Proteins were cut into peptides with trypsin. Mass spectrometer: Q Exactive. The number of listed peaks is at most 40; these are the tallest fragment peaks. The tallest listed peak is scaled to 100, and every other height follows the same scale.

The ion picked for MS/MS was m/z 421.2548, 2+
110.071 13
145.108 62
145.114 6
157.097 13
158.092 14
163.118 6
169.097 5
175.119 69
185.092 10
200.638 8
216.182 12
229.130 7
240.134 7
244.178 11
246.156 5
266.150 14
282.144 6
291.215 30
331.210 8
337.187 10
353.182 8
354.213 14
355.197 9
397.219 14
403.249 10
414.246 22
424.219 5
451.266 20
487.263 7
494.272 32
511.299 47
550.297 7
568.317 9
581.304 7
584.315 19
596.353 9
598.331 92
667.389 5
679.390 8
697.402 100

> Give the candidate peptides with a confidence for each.
- [iTRAQ4plex]-VSPPAAR (0.99)

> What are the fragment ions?
145.108 = whole tag; 157.097 = int(SP-CO); 158.092 = y1-NH3; 169.097 = int(PA); 175.119 = y1; 185.092 = int(SP); 216.182 = a1; 229.130 = y2-NH3; 240.134 = int(PAA); 244.178 = b1; 246.156 = y2; 266.150 = int(PPA); 282.144 = int(SPP); 331.210 = b2; 337.187 = int(PPAA); 353.182 = int(SPPA); 397.219 = y4-NH3; 414.246 = y4; 494.272 = y5-NH3; 511.299 = y5; 581.304 = y6-NH3; 596.353 = b5; 598.331 = y6; 667.389 = b6

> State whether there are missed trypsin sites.
Zero missed sites.

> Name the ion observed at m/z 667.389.
The ion b6 gives the peak at m/z 667.389; it corresponds to the first 6 residues (VSPPAA), charge 1+.

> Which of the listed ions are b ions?
b1, b2, b5 and b6.

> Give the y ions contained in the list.
y1, y2, y4, y5 and y6.